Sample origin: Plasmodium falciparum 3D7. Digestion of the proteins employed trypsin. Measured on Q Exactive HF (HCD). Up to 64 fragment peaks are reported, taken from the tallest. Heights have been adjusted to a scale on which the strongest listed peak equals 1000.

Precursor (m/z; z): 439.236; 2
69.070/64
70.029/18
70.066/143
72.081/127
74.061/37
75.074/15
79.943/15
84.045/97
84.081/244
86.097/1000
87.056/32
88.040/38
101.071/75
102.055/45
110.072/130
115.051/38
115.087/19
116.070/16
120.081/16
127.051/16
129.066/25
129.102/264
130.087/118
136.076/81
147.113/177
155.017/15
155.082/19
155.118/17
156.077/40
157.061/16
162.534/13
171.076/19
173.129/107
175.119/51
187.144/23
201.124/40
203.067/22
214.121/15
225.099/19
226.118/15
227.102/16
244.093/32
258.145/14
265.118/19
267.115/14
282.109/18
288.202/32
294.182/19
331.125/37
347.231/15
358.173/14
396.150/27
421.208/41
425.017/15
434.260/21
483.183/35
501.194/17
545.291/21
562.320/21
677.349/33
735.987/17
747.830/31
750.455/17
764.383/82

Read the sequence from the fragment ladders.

In neutral form, the 2+ precursor at m/z 439.236 has a mass of 876.457 Da.

y series from the C-terminal end, starting value H2O + H+ (19.018):
y1 147.113: +128.095 = K
y3 347.231: +200.118 = perhaps L/I + S, or T + V (order unknown)
y4 434.260: +87.029 = S
y5 562.320: +128.060 = Q
y6 677.349: +115.029 = D
y7 764.383: +87.034 = S
What is left from the last y ion to MH+: 113.08 = L/I

So far the sequence reads LSDQS[gap 200.118]K, with masses in place of the unread parts. Read L as L or I.

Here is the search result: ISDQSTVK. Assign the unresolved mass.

200.118: TV, 200.116 by calculation
The peptide's calculated mass is 876.455 Da.

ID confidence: 99%
Assignments: 86.097 = L/I immonium; 129.102 = y1-H2O+; 84.081 = K-NH3 immonium; 147.113 = y1+; 72.081 = V immonium; 130.087 = y1-NH3+; 173.129 = a2+; 84.045 = Q-NH3 immonium; 764.383 = y7+; 101.071 = Q immonium; 201.124 = b2+; 88.040 = D immonium; 74.061 = T immonium; 331.125 = internal-SDQ; 677.349 = y6+; 244.093 = internal-DQ; 203.067 = internal-SD; 434.260 = y4+; 562.320 = y5+; 545.291 = y5-NH3+; 347.231 = y3+